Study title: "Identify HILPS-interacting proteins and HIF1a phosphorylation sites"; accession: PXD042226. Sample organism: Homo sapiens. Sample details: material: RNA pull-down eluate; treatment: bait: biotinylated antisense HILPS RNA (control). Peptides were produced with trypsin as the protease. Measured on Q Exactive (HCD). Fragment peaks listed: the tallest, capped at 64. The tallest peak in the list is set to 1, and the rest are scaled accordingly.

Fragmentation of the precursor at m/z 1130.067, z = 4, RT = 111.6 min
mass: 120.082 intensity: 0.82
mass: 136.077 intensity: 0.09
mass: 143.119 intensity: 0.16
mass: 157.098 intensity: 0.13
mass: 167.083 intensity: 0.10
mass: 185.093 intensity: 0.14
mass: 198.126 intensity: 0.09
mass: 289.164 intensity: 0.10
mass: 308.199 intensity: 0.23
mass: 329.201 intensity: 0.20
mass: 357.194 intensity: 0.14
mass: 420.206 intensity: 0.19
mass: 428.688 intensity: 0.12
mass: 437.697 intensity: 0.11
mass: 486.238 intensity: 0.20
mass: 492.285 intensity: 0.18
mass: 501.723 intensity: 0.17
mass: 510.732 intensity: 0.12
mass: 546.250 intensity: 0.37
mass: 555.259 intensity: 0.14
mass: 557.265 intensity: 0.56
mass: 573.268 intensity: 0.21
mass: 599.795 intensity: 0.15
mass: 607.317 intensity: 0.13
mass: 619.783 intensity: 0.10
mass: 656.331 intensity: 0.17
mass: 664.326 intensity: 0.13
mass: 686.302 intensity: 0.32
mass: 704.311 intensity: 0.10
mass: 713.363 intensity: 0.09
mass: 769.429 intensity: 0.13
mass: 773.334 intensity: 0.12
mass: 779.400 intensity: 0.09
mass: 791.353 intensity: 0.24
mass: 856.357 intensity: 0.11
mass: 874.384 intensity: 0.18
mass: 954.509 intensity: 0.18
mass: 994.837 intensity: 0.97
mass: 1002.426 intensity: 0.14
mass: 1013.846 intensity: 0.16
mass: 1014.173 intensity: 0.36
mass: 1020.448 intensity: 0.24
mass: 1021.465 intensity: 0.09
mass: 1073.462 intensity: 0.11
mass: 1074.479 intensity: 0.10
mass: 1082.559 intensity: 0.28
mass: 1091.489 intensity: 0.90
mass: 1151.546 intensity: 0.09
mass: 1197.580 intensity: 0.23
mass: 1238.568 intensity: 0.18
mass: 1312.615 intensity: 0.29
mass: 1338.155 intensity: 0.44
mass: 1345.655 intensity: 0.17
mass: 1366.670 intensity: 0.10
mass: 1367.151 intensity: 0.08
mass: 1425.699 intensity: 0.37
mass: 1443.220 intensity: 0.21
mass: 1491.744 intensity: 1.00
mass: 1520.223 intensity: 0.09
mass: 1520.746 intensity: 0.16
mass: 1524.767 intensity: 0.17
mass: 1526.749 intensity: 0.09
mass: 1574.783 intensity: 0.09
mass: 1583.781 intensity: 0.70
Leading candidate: [Carbamidomethyl]-LWESMSTQAFLPSPPLPSDMLTYTELVLDDQGQLVHMNR
Assignment confidence: very weak, 30%
Could also be: n/a
Interpreted peaks: 120.082 imm. F; 136.077 imm. Y; 143.119 a1; 157.098 internal PS-CO; 167.083 internal PS-H2O; 185.093 internal PS; 289.164 y2; 308.199 internal PPL; 329.201 a2; 357.194 b2; 420.206 y3; 486.238 b3; 492.285 internal PSPPL; 555.259 b4-H2O; 557.265 y4; 573.268 b4; 607.317 internal PPLPSD; 656.331 y5; 686.302 b5-H2O; 704.311 b5; 713.363 y12 2+; 769.429 y6; 773.334 b6-H2O; 791.353 b6; 874.384 b7-H2O; 954.509 y8; 994.837 y26 3+; 1020.448 b8; 1082.559 y9; 1091.489 b9; 1197.580 y10; 1238.568 b10; 1312.615 y11; 1338.155 y23 2+; 1425.699 y12; 1443.220 y25 2+; 1491.744 y26 2+; 1524.767 y13; 1526.749 y27-NH3 2+; 1574.783 y28-H2O 2+; 1583.781 y28 2+